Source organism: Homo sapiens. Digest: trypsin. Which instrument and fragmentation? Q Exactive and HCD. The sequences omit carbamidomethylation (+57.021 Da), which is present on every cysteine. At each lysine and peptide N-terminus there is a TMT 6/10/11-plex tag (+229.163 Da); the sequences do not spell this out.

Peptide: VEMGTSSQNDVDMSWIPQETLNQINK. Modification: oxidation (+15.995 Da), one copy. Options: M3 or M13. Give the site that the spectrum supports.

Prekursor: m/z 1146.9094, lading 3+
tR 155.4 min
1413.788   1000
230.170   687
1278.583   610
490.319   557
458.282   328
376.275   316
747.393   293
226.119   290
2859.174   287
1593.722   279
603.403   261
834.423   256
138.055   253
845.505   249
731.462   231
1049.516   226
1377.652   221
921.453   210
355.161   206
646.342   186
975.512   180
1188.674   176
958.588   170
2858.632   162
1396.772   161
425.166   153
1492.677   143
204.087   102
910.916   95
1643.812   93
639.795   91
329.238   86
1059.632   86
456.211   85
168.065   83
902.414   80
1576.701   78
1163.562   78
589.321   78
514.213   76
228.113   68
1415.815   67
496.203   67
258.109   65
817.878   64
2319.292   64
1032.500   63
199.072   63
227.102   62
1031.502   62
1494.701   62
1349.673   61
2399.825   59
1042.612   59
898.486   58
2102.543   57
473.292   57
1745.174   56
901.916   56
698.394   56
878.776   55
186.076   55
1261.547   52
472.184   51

Result: site M13, VEMGTSSQNDVDM[Oxidation]SWIPQETLNQINK. With the modification on M13 there is a fit to b5 at 747.393, b6 at 834.423 and b10 at 1278.583; with it on M3 there is not.

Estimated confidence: very likely, 90%
Peak annotations: 226.119 int(PQ), 230.170 intact tag, 258.109 int(QE), 329.238 b1, 355.161 int(PQE), 376.275 y1, 456.211 int(PQET), 458.282 b2, 473.292 y2-NH3, 490.319 y2, 589.321 b3, 603.403 y3, 646.342 b4, 698.394 y10-H2O²⁺, 731.462 y4, 747.393 b5, 834.423 b6, 845.505 y5, 921.453 b7, 958.588 y6, 1031.502 b8-H2O, 1032.500 b8-H2O iso1, 1042.612 y7-NH3, 1049.516 b8, 1059.632 y7, 1163.562 b9, 1188.674 y8, 1261.547 b10-NH3, 1278.583 b10, 1377.652 b11, 1396.772 y10-NH3, 1413.788 y10, 1492.677 b12